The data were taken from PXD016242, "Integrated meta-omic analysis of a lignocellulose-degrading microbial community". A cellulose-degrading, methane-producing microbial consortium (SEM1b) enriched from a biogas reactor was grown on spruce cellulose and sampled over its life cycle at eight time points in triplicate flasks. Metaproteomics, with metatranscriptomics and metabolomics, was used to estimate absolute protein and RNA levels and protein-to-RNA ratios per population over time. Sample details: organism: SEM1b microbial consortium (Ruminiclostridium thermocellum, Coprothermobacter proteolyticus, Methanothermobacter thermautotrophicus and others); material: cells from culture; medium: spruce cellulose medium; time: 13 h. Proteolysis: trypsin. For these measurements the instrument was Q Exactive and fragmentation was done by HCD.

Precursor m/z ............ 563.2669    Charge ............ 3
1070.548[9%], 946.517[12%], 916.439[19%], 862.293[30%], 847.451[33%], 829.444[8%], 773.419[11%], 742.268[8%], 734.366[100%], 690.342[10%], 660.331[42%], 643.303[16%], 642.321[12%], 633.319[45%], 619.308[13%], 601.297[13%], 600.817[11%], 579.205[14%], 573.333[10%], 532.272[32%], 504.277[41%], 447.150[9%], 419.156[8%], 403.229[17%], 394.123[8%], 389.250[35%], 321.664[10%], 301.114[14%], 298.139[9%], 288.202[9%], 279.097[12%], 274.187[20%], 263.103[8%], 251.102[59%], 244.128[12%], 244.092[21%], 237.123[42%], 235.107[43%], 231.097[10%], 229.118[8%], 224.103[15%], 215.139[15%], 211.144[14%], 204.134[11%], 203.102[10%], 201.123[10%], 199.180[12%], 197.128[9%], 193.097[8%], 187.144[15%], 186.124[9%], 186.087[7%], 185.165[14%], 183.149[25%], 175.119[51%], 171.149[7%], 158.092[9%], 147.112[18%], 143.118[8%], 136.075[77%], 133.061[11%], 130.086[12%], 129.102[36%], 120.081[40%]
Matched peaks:
175.119	y1
288.202	y2
389.250	y3
504.277	y4
633.319	y5
734.366	y6
847.451	y7
946.517	y8
279.097	b2
394.123	b3
579.205	b5
742.268	b6
158.092	y1-NH3
186.124	y3-H2O 2+
244.128	y4-NH3 2+
829.444	y7-H2O
251.102	a2
186.087	internal QG
187.144	internal IT-CO
197.128	internal IT-H2O
203.102	internal TE-CO
215.139	internal IT
231.097	internal TE
244.092	internal DQ
301.114	internal DQG
136.075	Imm-Y
Possible identities:
1) DYDQGYVITEDTIR, confident
PTMs: none | Calculated mass: 1686.7737 Da | Precursor error: +3.1 ppm | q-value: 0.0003 | Protein: N(4)-bis(aminopropyl)spermidine synthase (bpsA, B5Y8E1) | Protein positions: 110-123 | Taxon: Coprothermobacter proteolyticus